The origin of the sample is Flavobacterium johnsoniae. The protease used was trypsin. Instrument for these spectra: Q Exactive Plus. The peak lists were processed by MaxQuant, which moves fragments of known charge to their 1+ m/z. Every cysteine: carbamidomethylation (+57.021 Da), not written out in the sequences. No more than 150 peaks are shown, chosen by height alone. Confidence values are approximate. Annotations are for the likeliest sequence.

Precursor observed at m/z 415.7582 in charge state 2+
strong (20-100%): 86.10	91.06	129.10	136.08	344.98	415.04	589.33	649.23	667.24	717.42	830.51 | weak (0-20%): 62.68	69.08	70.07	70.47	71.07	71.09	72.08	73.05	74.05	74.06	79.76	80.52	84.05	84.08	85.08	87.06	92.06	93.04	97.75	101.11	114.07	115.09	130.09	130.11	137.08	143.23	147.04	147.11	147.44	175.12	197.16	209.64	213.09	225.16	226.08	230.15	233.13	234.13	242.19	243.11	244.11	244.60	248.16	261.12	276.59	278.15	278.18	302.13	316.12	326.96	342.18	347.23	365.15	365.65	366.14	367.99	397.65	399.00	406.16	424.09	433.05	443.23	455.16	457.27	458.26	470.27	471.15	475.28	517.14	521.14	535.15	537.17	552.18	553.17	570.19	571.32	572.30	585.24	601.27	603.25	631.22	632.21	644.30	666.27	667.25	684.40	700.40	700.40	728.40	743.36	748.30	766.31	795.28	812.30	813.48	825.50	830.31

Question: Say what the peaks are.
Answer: 147.11 (y_1 +K) | 248.16 (y_2 +T) | 347.23 (y_3 +V) | 475.28 (y_4 +Q) | 589.33 (y_5 +N) | 717.42 (y_6 +K) | 242.19 (b_2 +LK) | 129.10 (y_1-H2O) | 130.09 (y_1-NH3) | 230.15 (y_2-H2O) | 457.27 (y_4-H2O) | 458.26 (y_4-NH3) | 571.32 (y_5-H2O) | 572.30 (y_5-NH3) | 700.40 (y_6-NH3) | 225.16 (b_2-NH3) | 830.51 (precursor) | 342.18 (NQV internal) | 443.23 (NQVT internal) | 470.27 (KNQV internal) | 72.08 (imm. V) | 74.06 (imm. T) | 84.05 (imm. Q-NH3) | 84.08 (imm. K-NH3) | 86.10 (imm. L/I) | 87.06 (imm. N) | 101.11 (imm. K) | 85.08 (imm. K-NH3+i) | 130.11 (y_1-H2O+i)

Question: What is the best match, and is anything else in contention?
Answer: LKNQVTK
Match confidence: 0.90